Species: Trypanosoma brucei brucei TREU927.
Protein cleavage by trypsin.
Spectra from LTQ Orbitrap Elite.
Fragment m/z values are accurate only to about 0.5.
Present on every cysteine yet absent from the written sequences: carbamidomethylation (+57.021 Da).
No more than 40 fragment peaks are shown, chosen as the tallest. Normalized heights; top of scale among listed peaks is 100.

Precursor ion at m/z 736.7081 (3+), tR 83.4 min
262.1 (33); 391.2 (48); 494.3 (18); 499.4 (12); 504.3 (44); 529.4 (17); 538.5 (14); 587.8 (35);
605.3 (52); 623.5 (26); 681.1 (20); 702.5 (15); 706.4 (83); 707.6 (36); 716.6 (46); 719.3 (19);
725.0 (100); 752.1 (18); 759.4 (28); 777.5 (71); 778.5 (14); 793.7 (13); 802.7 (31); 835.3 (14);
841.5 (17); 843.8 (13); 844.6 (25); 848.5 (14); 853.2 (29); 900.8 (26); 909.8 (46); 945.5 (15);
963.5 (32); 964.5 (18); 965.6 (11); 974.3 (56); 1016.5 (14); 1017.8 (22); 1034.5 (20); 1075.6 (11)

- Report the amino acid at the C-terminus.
  That is arginine (R).

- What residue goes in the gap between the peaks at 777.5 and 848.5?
  The residue matching the gap of 71.0 is alanine (A), residue mass 71.0.

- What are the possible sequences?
  DVKQELQSFVADAATTLESR, confident, 99%

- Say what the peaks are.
  y2 (262.1); y3 (391.2); y4 (504.3); b9^2 (538.5); b10^2 (587.8); y5 (605.3); b11^2 (623.5); b12^2 (681.1); y6 (706.4); y6 M+1 (707.6); b13^2 (716.6); b14^2 (752.1); y7-H2O (759.4); y7 (777.5); y7 M+1 (778.5); b15^2 (802.7); b7 (841.5); y8 (848.5); b16^2 (853.2); b17^2 (909.8); y9-H2O (945.5); y9 (963.5); y9 M+1 (964.5); b18^2 (974.3); y10-H2O (1016.5); b19^2 (1017.8); y10 (1034.5); b9 (1075.6)

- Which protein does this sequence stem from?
  Uncharacterized protein (Tb11.01.2370, Q383L9), residues 274 to 293.